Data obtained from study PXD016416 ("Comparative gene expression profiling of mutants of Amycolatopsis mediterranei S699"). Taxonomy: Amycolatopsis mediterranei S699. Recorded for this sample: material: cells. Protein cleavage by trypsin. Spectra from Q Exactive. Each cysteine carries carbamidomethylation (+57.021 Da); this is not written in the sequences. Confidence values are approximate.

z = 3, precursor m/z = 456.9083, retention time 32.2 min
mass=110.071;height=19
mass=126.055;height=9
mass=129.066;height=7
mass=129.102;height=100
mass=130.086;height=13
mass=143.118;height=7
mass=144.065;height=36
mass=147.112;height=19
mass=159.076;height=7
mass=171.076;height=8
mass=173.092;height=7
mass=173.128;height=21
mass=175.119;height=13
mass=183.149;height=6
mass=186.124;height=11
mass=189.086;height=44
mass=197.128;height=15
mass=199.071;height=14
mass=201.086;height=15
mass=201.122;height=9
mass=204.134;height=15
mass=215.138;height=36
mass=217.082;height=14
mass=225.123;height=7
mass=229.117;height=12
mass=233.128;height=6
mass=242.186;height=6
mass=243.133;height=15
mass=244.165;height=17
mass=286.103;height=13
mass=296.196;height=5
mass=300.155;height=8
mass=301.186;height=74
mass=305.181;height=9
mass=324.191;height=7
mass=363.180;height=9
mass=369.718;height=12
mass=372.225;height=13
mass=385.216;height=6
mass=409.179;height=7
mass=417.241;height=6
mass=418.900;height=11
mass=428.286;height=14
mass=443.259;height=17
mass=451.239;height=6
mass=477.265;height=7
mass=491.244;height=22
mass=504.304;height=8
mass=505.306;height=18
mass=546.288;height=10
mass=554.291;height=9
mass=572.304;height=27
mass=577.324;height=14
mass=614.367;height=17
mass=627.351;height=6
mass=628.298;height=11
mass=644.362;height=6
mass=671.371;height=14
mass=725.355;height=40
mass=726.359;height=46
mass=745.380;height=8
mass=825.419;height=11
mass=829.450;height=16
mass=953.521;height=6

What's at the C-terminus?
K, lysine.

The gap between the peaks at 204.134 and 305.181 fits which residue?
Gap of 101.047 observed, consistent with residue mass 101.048 for threonine (T).

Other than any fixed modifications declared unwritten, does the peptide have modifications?
No, none to report.

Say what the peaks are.
147.112 y1 | 204.134 y2 | 305.181 y3 | 491.244 y5 | 628.298 y6 | 725.355 y7 | 363.180 y7^2 | 627.351 y12^2 | 217.082 b2 | 644.362 b6 | 129.102 y1-18 | 130.086 y1-17 | 186.124 y2-18 | 199.071 b2-18 | 286.103 b3-18 | 189.086 a2 | 451.239 prec-17^3 | 428.286 int(SLKV) | 110.071 imm(H)

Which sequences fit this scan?
DTSLKVPHGETGK [99%]

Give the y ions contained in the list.
y1, y2, y3, y5, y6, y7 and y12.

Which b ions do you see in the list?
b2 and b6.